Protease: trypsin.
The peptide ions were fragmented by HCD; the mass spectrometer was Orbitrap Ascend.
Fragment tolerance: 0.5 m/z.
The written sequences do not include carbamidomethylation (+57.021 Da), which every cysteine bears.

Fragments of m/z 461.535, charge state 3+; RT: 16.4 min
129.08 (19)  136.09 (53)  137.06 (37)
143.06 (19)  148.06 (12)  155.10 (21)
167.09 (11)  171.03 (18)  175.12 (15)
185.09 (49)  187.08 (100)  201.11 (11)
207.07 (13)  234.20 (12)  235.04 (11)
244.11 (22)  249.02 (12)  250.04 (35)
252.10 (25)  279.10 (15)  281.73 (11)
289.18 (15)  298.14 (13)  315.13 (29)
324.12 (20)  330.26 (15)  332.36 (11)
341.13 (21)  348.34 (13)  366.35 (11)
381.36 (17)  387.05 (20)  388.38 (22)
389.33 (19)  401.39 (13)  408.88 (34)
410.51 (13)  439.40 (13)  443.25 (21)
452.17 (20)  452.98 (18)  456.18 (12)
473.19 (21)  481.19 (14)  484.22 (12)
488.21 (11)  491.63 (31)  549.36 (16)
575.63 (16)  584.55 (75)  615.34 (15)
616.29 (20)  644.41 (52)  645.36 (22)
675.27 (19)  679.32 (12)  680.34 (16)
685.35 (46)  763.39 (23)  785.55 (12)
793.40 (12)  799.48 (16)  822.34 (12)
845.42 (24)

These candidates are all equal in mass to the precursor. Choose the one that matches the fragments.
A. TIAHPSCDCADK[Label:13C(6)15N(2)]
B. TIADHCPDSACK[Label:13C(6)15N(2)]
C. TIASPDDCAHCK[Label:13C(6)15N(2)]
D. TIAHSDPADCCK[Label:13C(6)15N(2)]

B; TIADHCPDSACK[Label:13C(6)15N(2)].

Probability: 99%
Annotated peaks: y1 = 155.10, a2 = 187.08, y2-NH3 = 298.14, y2 = 315.13, y4 = 473.19, y8++ = 491.63, y9++ = 549.36, y10++ = 584.55, y6 = 685.35, y7 = 845.42